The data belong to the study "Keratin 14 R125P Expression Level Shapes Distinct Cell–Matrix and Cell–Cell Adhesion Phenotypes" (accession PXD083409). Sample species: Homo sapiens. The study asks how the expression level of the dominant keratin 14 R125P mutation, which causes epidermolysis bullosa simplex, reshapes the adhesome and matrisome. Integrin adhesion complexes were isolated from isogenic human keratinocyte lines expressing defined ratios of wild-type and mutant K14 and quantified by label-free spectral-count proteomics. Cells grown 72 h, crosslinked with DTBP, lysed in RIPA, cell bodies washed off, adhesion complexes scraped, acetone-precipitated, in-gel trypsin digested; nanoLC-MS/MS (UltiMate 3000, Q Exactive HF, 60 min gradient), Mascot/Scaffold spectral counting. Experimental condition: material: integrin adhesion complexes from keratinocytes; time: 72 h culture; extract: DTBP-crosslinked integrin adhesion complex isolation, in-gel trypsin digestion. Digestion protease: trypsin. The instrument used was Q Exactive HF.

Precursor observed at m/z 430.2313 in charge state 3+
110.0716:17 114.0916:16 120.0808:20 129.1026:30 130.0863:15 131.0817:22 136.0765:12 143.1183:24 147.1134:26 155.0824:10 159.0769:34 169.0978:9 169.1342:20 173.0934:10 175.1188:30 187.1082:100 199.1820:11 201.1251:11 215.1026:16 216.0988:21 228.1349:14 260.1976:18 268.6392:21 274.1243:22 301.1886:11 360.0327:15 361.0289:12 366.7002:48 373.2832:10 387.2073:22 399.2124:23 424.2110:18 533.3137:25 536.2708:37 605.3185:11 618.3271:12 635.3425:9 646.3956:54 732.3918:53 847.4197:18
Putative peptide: TGGIIDPVHSHR
Chance of being right: 99%
Chemical formula: C55H89N19O17; Intensity explained: 40%; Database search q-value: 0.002; Cleavage: one end was not made by the enzyme; Order not shown by the fragments: T1-G2, S10-H11
Matched peaks: 732.3918: y6, 366.7002: y6++, 536.2708: y4, 159.0769: b2, 175.1188: y1, 399.2124: y3, 131.0817: a2, 216.0988: b3, 268.6392: y4++, 847.4197: y7, 424.2110: y7++, 110.0716: immonium H, 228.1349: internal GGI, 635.3425: y5